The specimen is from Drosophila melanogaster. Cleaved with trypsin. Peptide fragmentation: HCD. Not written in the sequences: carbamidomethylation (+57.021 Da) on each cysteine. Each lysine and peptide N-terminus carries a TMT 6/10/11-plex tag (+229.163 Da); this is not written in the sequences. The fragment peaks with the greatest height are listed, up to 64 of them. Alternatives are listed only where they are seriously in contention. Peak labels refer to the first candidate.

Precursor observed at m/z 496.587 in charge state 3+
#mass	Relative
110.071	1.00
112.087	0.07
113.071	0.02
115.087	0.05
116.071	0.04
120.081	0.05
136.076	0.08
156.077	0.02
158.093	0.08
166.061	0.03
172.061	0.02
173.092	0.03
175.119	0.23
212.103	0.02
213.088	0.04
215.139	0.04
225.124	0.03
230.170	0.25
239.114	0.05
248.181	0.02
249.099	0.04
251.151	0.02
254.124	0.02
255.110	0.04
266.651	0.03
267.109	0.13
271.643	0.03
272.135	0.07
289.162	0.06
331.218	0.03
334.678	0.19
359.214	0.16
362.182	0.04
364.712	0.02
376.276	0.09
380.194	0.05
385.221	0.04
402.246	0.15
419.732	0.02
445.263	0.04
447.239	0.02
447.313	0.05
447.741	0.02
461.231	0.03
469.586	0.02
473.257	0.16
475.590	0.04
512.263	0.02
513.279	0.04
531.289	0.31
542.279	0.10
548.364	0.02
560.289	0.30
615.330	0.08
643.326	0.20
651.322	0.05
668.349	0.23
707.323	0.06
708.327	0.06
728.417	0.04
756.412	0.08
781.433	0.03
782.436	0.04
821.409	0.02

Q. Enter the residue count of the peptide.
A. Number of residues: 10.

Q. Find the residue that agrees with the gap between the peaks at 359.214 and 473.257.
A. The spacing of 114.043 matches asparagine (N), whose residue mass is 114.043.

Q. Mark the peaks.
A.
* 110.071 = imm H
* 112.087 = imm R-NH3
* 158.093 = y1-NH3
* 175.119 = y1
* 230.170 = intact tag
* 239.114 = internal-HE-CO
* 249.099 = internal-HE-H2O
* 251.151 = internal-IH
* 267.109 = internal-HE
* 272.135 = y2-NH3
* 289.162 = y2
* 331.218 = a1
* 334.678 = y5++
* 359.214 = b1
* 362.182 = internal-IHE-H2O
* 380.194 = internal-IHE
* 385.221 = y3-NH3
* 402.246 = y3
* 445.263 = a2
* 473.257 = b2
* 513.279 = y4-H2O
* 531.289 = y4
* 542.279 = b3-H2O
* 560.289 = b3
* 643.326 = b4-CH4SO
* 651.322 = y5-NH3
* 668.349 = y5
* 707.323 = b4
* 756.412 = b5-CH4SO
* 781.433 = y6

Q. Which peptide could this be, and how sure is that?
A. ENSM(ox)IHELNR (very strong)

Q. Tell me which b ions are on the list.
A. b1, b2, b3 and b4.